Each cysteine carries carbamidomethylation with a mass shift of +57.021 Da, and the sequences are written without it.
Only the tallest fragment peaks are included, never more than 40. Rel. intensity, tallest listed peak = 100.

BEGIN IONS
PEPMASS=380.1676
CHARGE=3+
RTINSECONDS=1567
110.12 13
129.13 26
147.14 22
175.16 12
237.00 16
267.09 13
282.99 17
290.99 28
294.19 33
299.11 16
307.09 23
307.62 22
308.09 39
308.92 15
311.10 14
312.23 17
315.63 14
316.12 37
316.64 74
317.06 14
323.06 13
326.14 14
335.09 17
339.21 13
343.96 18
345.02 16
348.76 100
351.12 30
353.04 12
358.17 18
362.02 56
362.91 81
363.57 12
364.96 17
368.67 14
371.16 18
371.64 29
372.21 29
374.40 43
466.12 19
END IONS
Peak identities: 110.12 -> Imm-H | 175.16 -> y1 | 294.19 -> y2-H2O | 308.09 -> y5 2+ | 312.23 -> y2 | 374.40 -> parent-H2O 3+
Candidate: QEHEDSTHR
Certainty: 0.90
PTMs: none
Formula: C44H67N17O19
Calculated monoisotopic mass: 1137.4799 Da
Precursor error: +0.9 ppm
Intensity explained: 15%
Bond coverage: 3 of 8
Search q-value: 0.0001
Taxon: Mus musculus
Measured neutral mass: 1137.481 Da
Residues the ladder does not order: Q1-E4, D5-T7

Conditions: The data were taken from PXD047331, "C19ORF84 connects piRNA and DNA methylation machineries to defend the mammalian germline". This sample is of Mus musculus origin. Proteins were cut into peptides with trypsin. Mass spectrometer Orbitrap Fusion Lumos, fragmentation HCD. MS2 resolution: low (0.5 m/z tolerance).